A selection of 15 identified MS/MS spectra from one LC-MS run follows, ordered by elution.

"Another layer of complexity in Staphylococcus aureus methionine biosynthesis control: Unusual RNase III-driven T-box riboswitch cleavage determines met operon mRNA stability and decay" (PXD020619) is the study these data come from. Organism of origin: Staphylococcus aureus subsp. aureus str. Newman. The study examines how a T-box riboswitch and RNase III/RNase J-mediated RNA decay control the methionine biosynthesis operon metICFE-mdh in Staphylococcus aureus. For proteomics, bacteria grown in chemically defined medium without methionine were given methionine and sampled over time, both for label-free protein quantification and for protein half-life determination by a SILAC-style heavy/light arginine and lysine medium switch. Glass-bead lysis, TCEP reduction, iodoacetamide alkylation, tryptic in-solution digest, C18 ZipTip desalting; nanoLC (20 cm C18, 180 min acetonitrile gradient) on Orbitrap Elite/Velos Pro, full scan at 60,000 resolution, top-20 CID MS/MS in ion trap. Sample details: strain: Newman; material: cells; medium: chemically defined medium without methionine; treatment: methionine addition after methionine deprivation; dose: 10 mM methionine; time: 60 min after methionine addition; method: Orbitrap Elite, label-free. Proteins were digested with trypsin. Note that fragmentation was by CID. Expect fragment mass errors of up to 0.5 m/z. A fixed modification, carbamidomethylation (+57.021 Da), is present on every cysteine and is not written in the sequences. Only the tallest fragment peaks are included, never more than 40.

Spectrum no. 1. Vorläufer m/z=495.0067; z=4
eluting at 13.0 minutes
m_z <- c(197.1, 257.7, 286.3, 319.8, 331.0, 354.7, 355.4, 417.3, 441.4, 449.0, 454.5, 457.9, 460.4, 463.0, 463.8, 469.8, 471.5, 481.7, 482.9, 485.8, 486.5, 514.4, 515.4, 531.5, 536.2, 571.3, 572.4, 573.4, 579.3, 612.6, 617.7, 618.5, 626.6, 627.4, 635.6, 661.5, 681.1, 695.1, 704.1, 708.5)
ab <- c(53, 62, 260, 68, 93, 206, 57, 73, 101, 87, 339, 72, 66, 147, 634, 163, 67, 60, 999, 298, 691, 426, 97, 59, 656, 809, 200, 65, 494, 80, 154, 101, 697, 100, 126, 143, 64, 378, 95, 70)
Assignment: ELEKRPYAPGQHGPNQR
Certainty: 99%
Calculated monoisotopic mass: 1975.9977 Da | Precursor mass error: +0.0 ppm | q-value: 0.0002 | From protein: Small ribosomal subunit protein uS4 (rpsD, A6QHQ3)
Assignments: 257.7 -> y4 2+ | 286.3 -> y5 2+ or y2-NH3 | 331.0 -> y9 3+ | 354.7 -> y6 2+ or y10 3+ | 417.3 -> y3 | 441.4 -> y12 3+ | 469.8 -> b12 3+ | 514.4 -> y4 | 515.4 -> y4 M+1 | 531.5 -> y10 2+ | 536.2 -> y14 3+ | 571.3 -> y5 | 572.4 -> y5 M+1 | 579.3 -> y15 3+ | 612.6 -> y11 2+ | 635.6 -> b11 2+ | 661.5 -> y12 2+ | 704.1 -> b12 2+ | 708.5 -> y6

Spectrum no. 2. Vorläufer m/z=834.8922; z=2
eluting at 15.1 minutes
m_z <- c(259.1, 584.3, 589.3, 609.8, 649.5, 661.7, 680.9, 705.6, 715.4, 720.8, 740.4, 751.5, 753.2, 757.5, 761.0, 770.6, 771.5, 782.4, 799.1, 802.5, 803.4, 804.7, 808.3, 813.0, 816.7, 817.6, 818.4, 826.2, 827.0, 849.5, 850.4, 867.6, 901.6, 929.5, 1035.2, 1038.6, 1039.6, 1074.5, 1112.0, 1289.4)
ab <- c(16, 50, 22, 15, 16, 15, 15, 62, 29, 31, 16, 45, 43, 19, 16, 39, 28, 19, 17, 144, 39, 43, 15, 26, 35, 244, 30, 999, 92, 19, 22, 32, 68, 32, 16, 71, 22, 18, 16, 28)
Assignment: QMLEEHVSHTNSTR
Certainty: 99%
Calculated monoisotopic mass: 1667.7686 Da | Precursor mass error: +0.8 ppm | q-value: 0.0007 | From protein: Glutamate synthase, large subunit (gltB, A0A0H3KEH4)
Assignments: 705.6 -> y12 2+ | 715.4 -> y6 | 751.5 -> b6-NH3 | 802.5 -> y7 | 803.4 -> y7 M+1 | 826.2 -> prec-H2O 2+ | 849.5 -> b7-H2O | 850.4 -> b7-NH3 | 867.6 -> b7 | 901.6 -> y8 | 1038.6 -> y9 | 1039.6 -> y9 M+1 | 1074.5 -> b9-NH3

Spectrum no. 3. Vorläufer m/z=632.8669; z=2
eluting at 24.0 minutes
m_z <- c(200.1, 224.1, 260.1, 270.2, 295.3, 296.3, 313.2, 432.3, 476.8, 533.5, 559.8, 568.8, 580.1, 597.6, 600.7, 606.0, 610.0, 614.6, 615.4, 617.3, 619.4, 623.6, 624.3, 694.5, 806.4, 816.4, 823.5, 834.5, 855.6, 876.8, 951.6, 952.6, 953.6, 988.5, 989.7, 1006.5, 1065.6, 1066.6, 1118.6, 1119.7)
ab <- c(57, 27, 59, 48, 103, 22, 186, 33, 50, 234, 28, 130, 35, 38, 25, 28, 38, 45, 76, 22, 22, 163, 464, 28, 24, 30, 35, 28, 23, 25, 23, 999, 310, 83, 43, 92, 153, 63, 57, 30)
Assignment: AKIPTHVEIEK
Certainty: 99%
Calculated monoisotopic mass: 1263.7187 Da | Precursor mass error: +0.4 ppm | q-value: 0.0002 | From protein: Endoribonuclease MazF (mazF, A6QIR4)
Assignments: 200.1 -> b2 | 295.3 -> b3-H2O | 313.2 -> b3 | 476.8 -> y8 2+ | 533.5 -> y9 2+ | 597.6 -> y10 2+ | 617.3 -> y5 | 623.6 -> prec-H2O 2+ | 855.6 -> y7 | 952.6 -> y8 | 953.6 -> y8 M+1 | 1065.6 -> y9 | 1066.6 -> y9 M+1 | 1118.6 -> b10 | 1119.7 -> b10 M+1

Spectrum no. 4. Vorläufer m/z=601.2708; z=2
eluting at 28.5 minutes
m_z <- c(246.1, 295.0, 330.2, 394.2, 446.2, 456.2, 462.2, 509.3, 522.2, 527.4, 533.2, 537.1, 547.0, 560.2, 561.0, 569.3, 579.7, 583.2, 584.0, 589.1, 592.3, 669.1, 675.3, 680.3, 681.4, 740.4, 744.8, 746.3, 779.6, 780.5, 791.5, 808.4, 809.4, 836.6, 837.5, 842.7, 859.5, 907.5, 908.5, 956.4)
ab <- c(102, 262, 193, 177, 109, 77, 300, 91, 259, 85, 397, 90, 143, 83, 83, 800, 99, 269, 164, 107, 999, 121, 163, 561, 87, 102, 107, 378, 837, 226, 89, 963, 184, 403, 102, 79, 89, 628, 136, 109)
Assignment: M[Oxidation]M[Oxidation]VQFASEAR
Certainty: 99%
Calculated monoisotopic mass: 1200.5267 Da | Precursor mass error: +0.3 ppm | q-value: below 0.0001 | From protein: N5-carboxyaminoimidazole ribonucleotide mutase (purE, A0A0H3K7Y1)
Assignments: 246.1 -> y2 | 295.0 -> b2 | 394.2 -> b3 | 462.2 -> y4 | 522.2 -> b4 | 533.2 -> y5 | 592.3 -> prec-H2O 2+ | 669.1 -> b5 | 680.3 -> y6 | 681.4 -> y6 M+1 | 740.4 -> b6 | 808.4 -> y7 | 809.4 -> y7 M+1 | 907.5 -> y8 | 908.5 -> y8 M+1 | 956.4 -> b8

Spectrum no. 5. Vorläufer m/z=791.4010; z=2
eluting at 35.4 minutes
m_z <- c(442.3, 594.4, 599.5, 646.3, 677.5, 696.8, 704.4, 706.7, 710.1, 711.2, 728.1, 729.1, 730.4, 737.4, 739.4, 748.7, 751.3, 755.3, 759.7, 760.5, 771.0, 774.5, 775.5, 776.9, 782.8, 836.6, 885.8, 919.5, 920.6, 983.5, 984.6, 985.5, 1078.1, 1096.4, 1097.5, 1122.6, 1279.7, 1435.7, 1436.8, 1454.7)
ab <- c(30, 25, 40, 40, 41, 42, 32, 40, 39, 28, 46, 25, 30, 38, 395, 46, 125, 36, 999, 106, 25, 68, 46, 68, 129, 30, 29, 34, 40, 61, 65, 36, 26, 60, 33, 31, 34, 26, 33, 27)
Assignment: KEDIINQM[Oxidation]YQGVK
Certainty: 90%
Calculated monoisotopic mass: 1580.7868 Da | Precursor mass error: +0.4 ppm | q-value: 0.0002 | From protein: Dihydrolipoyl dehydrogenase (lpdA, A0A0H3K8R2)
Assignments: 594.4 -> y5 | 599.5 -> b5 | 983.5 -> y8 | 1279.7 -> b10 | 1436.8 -> y12-NH3

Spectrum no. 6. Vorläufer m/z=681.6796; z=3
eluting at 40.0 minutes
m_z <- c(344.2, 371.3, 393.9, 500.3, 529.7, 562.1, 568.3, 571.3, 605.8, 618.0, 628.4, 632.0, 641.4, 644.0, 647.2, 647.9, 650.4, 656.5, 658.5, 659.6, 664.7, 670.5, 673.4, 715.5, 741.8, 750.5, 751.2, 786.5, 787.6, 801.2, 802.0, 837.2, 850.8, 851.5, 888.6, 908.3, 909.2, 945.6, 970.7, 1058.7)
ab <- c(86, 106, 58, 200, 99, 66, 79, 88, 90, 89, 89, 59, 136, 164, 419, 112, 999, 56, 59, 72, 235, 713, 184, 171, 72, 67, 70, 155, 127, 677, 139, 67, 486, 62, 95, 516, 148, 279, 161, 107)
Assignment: NNDVTQHVSYVASKEPVR
Certainty: 99%
Calculated monoisotopic mass: 2042.0181 Da | Precursor mass error: -0.6 ppm | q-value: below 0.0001 | From protein: Cytidylate kinase (cmk, A6QH26)
Assignments: 344.2 -> b3 | 371.3 -> y3 | 393.9 -> y7 2+ | 500.3 -> y4 | 568.3 -> y10 2+ | 605.8 -> y16 3+ | 618.0 -> y11 2+ | 628.4 -> y5 | 644.0 -> y17 3+ | 664.7 -> b12 2+ | 715.5 -> y6 | 750.5 -> y13 2+ | 786.5 -> y7 | 801.2 -> y14 2+ | 837.2 -> b15 2+ | 850.8 -> y15 2+ | 908.3 -> y16 2+

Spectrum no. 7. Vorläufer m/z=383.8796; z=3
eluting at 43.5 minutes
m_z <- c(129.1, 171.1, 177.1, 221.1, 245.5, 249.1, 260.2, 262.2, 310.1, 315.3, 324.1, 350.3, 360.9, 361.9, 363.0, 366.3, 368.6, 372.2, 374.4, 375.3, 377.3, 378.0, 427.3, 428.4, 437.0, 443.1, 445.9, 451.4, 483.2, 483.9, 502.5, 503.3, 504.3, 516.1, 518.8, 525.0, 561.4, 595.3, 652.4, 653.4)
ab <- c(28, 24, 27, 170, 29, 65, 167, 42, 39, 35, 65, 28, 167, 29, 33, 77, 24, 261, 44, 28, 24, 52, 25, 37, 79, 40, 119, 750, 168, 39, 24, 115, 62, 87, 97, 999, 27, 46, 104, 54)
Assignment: TFRLENELK
Certainty: 99%
Calculated monoisotopic mass: 1148.6190 Da | Precursor mass error: -1.7 ppm | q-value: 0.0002 | From protein: Uncharacterized protein (NWMN_1728, A0A0H3KHA5)
Assignments: 129.1 -> y1-H2O | 221.1 -> a2 | 249.1 -> b2 | 260.2 -> y2 | 372.2 -> y3-NH3 or b6-H2O 2+ | 377.3 -> a3 | 445.9 -> b7 2+ | 451.4 -> y7 2+ | 502.5 -> b8 2+ | 503.3 -> y4 | 516.1 -> y8-H2O 2+ or y8-NH3 2+ | 525.0 -> y8 2+

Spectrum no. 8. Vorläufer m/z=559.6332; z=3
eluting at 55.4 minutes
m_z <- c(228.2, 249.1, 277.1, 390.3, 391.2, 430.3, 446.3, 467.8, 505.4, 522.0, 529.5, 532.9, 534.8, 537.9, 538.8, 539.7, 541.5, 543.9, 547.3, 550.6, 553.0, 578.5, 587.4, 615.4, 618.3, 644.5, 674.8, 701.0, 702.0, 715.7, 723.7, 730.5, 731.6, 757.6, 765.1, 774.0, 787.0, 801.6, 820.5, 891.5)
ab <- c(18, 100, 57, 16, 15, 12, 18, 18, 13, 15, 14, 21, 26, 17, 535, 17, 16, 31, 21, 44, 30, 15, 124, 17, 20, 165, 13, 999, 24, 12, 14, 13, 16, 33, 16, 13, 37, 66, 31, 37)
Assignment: YIINPTVEEKEVSR
Certainty: 99%
Calculated monoisotopic mass: 1675.8781 Da | Precursor mass error: -0.2 ppm | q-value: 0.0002 | From protein: Polyribonucleotide nucleotidyltransferase (pnp, A6QGH3)
Assignments: 249.1 -> a2 | 277.1 -> b2 | 538.8 -> y9 2+ | 587.4 -> y10 2+ | 644.5 -> y11 2+ | 701.0 -> y12 2+ | 757.6 -> y13 2+ | 801.6 -> b7

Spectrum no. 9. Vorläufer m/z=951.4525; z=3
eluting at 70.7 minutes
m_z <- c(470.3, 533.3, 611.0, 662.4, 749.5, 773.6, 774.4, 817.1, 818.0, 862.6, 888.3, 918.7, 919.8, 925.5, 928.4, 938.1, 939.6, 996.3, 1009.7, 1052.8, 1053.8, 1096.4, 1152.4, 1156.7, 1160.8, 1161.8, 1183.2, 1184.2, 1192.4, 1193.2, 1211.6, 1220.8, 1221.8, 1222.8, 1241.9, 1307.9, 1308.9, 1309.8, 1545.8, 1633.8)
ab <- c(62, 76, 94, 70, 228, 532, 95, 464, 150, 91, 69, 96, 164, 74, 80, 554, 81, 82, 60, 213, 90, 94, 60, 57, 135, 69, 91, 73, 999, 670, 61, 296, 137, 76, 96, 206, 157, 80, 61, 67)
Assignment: LEQVPTREPGISPYEM[Oxidation]M[Oxidation]LSETQER
Certainty: 90%
Calculated monoisotopic mass: 2851.3368 Da | Precursor mass error: -0.4 ppm | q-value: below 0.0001 | From protein: Phosphoribosylformylglycinamidine synthase subunit PurL (purL, A6QFS7)
Assignments: 470.3 -> b4 | 533.3 -> y4 | 611.0 -> b11 2+ | 662.4 -> y5 | 749.5 -> y6 | 773.6 -> y12 2+ | 817.1 -> y13 2+ | 862.6 -> y7 | 925.5 -> a8 | 996.3 -> b17 2+ | 1009.7 -> y8 | 1052.8 -> b18 2+ | 1096.4 -> b19 2+ | 1156.7 -> y9 | 1160.8 -> b20 2+ | 1183.2 -> y20-H2O 2+ | 1192.4 -> y20 2+ | 1220.8 -> b11 | 1221.8 -> b11 M+1 | 1241.9 -> y21 2+ | 1307.9 -> b12 | 1308.9 -> b12 M+1 | 1545.8 -> y12

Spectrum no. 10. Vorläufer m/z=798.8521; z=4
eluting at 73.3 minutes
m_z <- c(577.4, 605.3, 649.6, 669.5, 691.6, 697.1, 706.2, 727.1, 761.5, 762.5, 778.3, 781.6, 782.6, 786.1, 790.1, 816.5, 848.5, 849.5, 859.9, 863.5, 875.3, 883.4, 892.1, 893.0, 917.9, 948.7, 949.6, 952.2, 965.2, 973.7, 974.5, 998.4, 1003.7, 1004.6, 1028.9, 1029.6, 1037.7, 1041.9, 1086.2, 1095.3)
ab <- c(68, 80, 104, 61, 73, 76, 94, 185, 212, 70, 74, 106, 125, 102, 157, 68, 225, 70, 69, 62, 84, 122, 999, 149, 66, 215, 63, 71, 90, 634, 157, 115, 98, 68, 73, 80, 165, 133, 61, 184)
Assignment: ALKEYGVNEDQYSNEDEM[Oxidation]FQLVHDM[Oxidation]R
Certainty: 99%
Calculated monoisotopic mass: 3191.3812 Da | Precursor mass error: -0.6 ppm | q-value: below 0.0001 | From protein: Fructose-bisphosphate aldolase class 1 (fda, A6QK93)
Assignments: 605.3 -> b5 | 649.6 -> y15 3+ | 761.5 -> b7 | 762.5 -> b7 M+1 | 786.1 -> y6 | 848.5 -> y13 2+ | 863.5 -> y21 3+ | 875.3 -> b8 | 892.1 -> y14 2+ | 973.7 -> y15 2+ | 1037.7 -> y16 2+ | 1095.3 -> y17 2+

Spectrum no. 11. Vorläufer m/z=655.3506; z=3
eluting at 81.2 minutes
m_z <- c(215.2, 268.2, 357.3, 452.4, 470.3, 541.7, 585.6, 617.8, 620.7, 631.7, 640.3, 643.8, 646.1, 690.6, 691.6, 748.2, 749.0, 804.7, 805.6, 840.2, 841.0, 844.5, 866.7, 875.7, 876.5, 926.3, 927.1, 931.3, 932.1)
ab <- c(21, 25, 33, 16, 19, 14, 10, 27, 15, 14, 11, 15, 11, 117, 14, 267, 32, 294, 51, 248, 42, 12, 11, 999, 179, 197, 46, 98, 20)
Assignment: ITAALDGDQFEITNVTKK
Certainty: 90%
Calculated monoisotopic mass: 1963.0262 Da | Precursor mass error: +1.9 ppm | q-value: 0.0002 | From protein: DNA topoisomerase 1 (topA, Q99UM1)
Assignments: 215.2 -> b2 | 268.2 -> b3-H2O | 357.3 -> b4 | 617.8 -> y17 3+ | 690.6 -> y6 or y12 2+ | 748.2 -> y13 2+ | 804.7 -> y14 2+ | 840.2 -> y15 2+ | 875.7 -> y16 2+ | 926.3 -> y17 2+

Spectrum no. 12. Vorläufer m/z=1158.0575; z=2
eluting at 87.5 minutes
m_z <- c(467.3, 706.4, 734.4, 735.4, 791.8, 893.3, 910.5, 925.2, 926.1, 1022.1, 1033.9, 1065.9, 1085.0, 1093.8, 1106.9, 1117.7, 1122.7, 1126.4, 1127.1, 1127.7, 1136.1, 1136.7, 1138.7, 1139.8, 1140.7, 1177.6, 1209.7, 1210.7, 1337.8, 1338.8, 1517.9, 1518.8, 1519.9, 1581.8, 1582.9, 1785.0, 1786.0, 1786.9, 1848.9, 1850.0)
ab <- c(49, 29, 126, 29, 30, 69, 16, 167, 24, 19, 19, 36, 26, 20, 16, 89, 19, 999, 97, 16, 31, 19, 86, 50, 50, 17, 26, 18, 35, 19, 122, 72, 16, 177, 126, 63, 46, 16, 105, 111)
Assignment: ANSGHPGLPM[Oxidation]GAAPMAYTLWTR
Certainty: 90%
Calculated monoisotopic mass: 2314.0987 Da | Precursor mass error: +0.8 ppm | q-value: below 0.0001 | From protein: Transketolase (tkt, P66962)
Assignments: 467.3 -> b5 | 706.4 -> a8 | 734.4 -> b8 | 735.4 -> b8 M+1 | 791.8 -> y14 2+ | 910.5 -> y7 | 925.2 -> y17 2+ | 1065.9 -> y20 2+ | 1138.7 -> y9 | 1139.8 -> y9 M+1 | 1177.6 -> b13 | 1209.7 -> y10 | 1210.7 -> y10 M+1 | 1337.8 -> y12 | 1338.8 -> y12 M+1 | 1581.8 -> y14 | 1582.9 -> y14 M+1 | 1848.9 -> y17 | 1850.0 -> y17 M+1

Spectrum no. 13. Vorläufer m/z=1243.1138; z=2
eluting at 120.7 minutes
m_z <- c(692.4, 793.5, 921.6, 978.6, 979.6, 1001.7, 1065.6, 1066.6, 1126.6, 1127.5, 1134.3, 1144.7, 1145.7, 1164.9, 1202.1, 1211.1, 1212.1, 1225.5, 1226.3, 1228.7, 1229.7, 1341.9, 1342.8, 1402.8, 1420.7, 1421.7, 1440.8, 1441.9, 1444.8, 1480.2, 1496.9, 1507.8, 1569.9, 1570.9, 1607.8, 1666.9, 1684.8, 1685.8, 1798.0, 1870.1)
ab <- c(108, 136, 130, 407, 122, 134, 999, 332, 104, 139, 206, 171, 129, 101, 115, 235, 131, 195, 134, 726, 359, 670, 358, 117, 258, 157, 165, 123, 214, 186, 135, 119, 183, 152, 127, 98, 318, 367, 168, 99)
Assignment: CQSLQAIDEVLYSGQTGM[Oxidation]LSLR
Certainty: 90%
Calculated monoisotopic mass: 2484.1989 Da | Precursor mass error: +5.7 ppm | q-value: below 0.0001 | From protein: homocysteine desulfhydrase (NWMN_0351, A0A0H3KEB2)
Assignments: 692.4 -> y6 | 793.5 -> y7 | 921.6 -> y8 | 978.6 -> y9 | 979.6 -> y9 M+1 | 1065.6 -> y10 | 1066.6 -> y10 M+1 | 1126.6 -> b10-H2O | 1127.5 -> b10-NH3 | 1144.7 -> b10 | 1145.7 -> b10 M+1 | 1228.7 -> y11 | 1229.7 -> y11 M+1 | 1341.9 -> y12 | 1342.8 -> y12 M+1 | 1402.8 -> b12-H2O | 1420.7 -> b12 | 1421.7 -> b12 M+1 | 1440.8 -> y13 | 1441.9 -> y13 M+1 | 1507.8 -> b13 | 1569.9 -> y14 | 1570.9 -> y14 M+1 | 1666.9 -> y15-H2O | 1684.8 -> y15 | 1685.8 -> y15 M+1 | 1798.0 -> y16

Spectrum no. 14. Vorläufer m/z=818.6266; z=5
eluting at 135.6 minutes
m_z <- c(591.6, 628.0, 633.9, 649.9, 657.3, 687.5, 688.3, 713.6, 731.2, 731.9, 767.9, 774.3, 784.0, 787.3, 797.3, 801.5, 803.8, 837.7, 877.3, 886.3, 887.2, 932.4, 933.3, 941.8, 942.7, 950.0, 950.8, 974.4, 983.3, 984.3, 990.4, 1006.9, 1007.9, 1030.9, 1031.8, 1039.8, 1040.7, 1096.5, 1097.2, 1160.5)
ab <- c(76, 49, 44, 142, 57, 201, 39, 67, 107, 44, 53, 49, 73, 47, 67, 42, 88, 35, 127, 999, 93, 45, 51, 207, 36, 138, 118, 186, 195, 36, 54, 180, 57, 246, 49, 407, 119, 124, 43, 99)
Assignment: YGHILNEFFEQKVEETLIQPTFIYGHPTEISPLAK
Certainty: 90%
Calculated monoisotopic mass: 4088.0935 Da | Precursor mass error: +0.8 ppm | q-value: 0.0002
Assignments: 713.6 -> y13 2+ | 731.2 -> b18 3+ | 803.8 -> b13 2+ | 886.3 -> y16 2+ | 932.4 -> b15 2+ | 950.0 -> y17 2+ | 974.4 -> b8 | 983.3 -> b16 2+ | 1006.9 -> y18 2+ | 1039.8 -> b17 2+ | 1096.5 -> b18 2+ | 1160.5 -> b19 2+

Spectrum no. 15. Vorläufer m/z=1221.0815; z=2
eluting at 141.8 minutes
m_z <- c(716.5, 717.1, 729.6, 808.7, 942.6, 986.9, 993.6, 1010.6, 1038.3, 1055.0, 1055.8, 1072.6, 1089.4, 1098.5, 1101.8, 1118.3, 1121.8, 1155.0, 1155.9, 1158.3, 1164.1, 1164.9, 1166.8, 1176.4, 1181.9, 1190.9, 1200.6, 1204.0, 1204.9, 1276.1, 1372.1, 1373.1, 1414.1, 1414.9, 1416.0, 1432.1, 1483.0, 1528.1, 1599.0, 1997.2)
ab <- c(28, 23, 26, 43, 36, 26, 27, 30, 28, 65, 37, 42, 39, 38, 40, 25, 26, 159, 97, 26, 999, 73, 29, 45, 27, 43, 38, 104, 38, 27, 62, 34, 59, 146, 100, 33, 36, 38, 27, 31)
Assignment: DMSFANCALPYVIGEVVEDRR
Certainty: 90%
Calculated monoisotopic mass: 2440.1515 Da | Precursor mass error: -1.3 ppm | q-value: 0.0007 | From protein: Coenzyme A disulfide reductase (cdr, A6QFI1)
Assignments: 942.6 -> y8-NH3 | 993.6 -> b9-NH3 | 1010.6 -> b9 | 1072.6 -> y9 | 1098.5 -> y19 2+ | 1155.0 -> y20-H2O 2+ or y10-NH3 | 1164.1 -> y20 2+ | 1414.1 -> y12-H2O | 1414.9 -> y12-NH3 | 1416.0 -> y12-NH3 M+1 | 1432.1 -> y12 | 1483.0 -> b13 | 1528.1 -> y13-NH3 | 1599.0 -> y14-NH3